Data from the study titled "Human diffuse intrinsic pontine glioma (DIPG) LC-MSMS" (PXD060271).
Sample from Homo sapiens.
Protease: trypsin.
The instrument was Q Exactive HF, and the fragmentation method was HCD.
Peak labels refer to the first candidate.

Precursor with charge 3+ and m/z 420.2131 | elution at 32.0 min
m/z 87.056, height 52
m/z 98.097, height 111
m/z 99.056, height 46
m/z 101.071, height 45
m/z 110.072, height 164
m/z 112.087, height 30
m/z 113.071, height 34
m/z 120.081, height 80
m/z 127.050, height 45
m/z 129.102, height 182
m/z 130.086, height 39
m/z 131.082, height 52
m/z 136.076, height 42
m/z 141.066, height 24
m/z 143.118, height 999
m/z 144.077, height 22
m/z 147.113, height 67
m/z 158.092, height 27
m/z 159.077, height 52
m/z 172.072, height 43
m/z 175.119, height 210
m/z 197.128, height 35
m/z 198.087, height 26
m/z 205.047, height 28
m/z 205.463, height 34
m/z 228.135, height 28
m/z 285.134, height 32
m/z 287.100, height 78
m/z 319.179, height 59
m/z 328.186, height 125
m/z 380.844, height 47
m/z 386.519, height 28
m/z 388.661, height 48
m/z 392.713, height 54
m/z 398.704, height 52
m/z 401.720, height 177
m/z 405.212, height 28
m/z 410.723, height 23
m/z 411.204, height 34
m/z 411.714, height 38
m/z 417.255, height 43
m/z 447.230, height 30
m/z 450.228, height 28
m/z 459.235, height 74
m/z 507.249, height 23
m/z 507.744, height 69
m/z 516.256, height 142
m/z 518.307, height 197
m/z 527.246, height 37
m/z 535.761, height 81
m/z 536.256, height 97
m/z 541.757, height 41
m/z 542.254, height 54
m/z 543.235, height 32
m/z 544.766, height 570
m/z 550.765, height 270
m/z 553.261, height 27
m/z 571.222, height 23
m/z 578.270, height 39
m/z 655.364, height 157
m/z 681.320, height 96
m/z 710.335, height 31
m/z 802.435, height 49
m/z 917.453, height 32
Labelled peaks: 87.056 N immonium, 110.072 H immonium, 112.087 R-NH3 immonium, 120.081 F immonium, 143.118 a_1, 144.077 int(GN-CO), 158.092 y_1-NH3, 172.072 int(GN), 175.119 y_1, 228.135 b_2, 285.134 int(FH), 287.100 int(GND), 319.179 y_5-H2O++, 328.186 y_5++, 392.713 y_6-H2O++, 401.720 y_6++, 417.255 y_3, 450.228 y_7-H2O++, 459.235 y_7++, 507.249 y_8-H2O++, 507.744 y_8-NH3++, 516.256 y_8++, 518.307 y_4, 535.761 y_9-H2O++, 536.256 y_9-NH3++, 544.766 y_9++, 655.364 y_5, 802.435 y_6, 917.453 y_7
Match: (+57.02)-LGNDFHTNKR
Confidence in the match: highly likely
Also possible: none in contention
Chemical formula: C53H83N19O17
Intensity explained: 67%
Bond coverage: 8 of 9
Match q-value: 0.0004
Measured neutral mass: 1257.617 Da
Order not fixed by the main ion series: N8-K9